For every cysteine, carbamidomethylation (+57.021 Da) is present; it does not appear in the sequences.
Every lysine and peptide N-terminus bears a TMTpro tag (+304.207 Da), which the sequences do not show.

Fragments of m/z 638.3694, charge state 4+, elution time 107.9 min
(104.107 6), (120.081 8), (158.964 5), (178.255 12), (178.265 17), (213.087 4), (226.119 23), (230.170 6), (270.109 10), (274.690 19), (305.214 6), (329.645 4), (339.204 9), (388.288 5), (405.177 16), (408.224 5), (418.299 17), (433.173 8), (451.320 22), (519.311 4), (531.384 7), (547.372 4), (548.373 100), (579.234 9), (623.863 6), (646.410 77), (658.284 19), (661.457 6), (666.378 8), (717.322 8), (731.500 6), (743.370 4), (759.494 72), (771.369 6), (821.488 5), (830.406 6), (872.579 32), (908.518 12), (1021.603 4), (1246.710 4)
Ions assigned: 213.09 [int. PD] | 226.12 [int. PQ] | 270.11 [int. PDG] | 274.69 [y2^2+] | 305.21 [cleaved tag] | 339.20 [int. PQI] | 418.30 [b1] | 433.17 [int. PDGY] | 451.32 [y1] | 531.38 [b2] | 548.37 [y2] | 623.86 [y8^2+] | 646.41 [b3] | 658.28 [int. PDGYPQ] | 661.46 [y3] | 731.50 [a4] | 759.49 [b4] | 821.49 [y4] | 872.58 [b5] | 908.52 [y5] | 1021.60 [y6] | 1246.71 [y8]
Proposed sequence: IIDLIPDGYPQISCLPK
Match probability: 99%
Molecular formula: C105[13C]14H194N22[15N]4O32S
Monoisotopic mass: 2549.4424 Da
Mass error: +2.4 ppm
Cleavages seen: 12 of 16
Protein: Sodium/potassium-transporting ATPase subunit beta-3 (Atp1b3, P97370)
Residues: 178-194
Taxon: Mus musculus
Observed mass: 2549.448 Da
Order taken from the database: P6-Y9, P10-Q11

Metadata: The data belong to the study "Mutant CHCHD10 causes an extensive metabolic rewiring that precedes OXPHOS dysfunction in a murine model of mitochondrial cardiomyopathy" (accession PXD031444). Sampled organism(s): Mus musculus. Recorded for this sample: material: heart. Protease for the digest: trypsin. The spectra come from Orbitrap Fusion Lumos, and fragmentation was by HCD.